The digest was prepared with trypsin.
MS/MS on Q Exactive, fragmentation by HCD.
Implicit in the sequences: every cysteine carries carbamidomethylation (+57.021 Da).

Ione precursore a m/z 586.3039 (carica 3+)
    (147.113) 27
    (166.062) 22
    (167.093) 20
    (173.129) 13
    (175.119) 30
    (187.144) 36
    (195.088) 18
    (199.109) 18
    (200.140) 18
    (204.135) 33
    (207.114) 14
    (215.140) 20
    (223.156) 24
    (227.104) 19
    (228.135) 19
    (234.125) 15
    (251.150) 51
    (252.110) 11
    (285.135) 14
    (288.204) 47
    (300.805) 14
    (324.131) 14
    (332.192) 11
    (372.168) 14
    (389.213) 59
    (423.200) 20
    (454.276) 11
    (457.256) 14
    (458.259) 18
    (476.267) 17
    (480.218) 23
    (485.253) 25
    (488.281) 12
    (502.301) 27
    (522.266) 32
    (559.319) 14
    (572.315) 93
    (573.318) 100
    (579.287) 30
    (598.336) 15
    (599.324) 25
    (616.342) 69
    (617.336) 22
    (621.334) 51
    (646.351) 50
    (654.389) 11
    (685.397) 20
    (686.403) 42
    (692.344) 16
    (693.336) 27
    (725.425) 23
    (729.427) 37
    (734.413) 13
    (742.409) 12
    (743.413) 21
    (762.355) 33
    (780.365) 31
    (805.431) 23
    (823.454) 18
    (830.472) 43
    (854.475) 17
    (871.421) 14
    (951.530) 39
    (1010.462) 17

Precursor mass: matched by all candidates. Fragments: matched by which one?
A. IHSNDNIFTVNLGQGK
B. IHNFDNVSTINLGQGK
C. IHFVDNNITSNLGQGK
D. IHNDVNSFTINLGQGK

IHNDVNSFTINLGQGK, candidate D.

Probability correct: 99%
Assigned peaks: y1 at 147.113 | y2 at 204.135 | y3 at 332.192 | y4 at 389.213 | y5 at 502.301 | y6 at 616.342 | y7 at 729.427 | y8 at 830.472 | b2 at 251.150 | b4 at 480.218 | b5 at 579.287 | b6 at 693.336 | b7 at 780.365 | y6-NH3 at 599.324 | b7-H2O at 762.355 | b9-H2O at 1010.462 | a2 at 223.156